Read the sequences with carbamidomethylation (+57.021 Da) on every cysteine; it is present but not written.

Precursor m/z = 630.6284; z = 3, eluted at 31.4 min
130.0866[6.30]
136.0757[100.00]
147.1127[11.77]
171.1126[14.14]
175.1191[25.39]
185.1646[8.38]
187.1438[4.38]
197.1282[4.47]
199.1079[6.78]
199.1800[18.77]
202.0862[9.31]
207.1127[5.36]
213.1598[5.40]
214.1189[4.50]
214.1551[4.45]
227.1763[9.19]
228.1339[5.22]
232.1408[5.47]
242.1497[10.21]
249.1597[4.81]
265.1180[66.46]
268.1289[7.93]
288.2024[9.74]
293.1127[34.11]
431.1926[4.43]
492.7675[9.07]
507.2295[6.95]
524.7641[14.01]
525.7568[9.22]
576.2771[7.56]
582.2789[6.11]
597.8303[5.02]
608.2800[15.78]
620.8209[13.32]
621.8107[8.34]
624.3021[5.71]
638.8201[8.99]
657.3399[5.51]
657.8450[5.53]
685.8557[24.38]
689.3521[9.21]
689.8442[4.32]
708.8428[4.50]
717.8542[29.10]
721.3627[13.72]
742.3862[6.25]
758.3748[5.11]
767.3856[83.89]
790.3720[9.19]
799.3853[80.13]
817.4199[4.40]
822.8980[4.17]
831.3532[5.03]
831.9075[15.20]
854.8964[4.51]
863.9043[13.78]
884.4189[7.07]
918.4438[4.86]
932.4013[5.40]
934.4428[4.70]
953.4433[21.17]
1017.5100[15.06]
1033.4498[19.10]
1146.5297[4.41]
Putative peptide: YEYGTLDNM(+15.99)REVVER 99%
Modifications: oxidation on M9; Molecular formula: C80H124N22O29S; Theoretical neutral mass: 1888.8625 Da; Taxon: Homo sapiens; Precursor neutral mass: 1888.863 Da; Order not shown by the fragments: G4-T5, N8-E14
Explained peaks:
175.1191 y1+
524.7641 y8++
582.2789 y9++
638.8201 y10++
717.8542 y12++
799.3853 y13++
863.9043 y14++
576.2771 y14+++
293.1127 b2+
492.7675 y8-CH4SO++
1146.5297 y9-NH3+
685.8557 y12-CH4SO++
708.8428 y12-H2O++
767.3856 y13-CH4SO++
831.9075 y14-CH4SO++
854.8964 y14-H2O++
265.1180 a2+
136.0757 Y immonium

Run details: Peptides were produced with trypsin as the protease.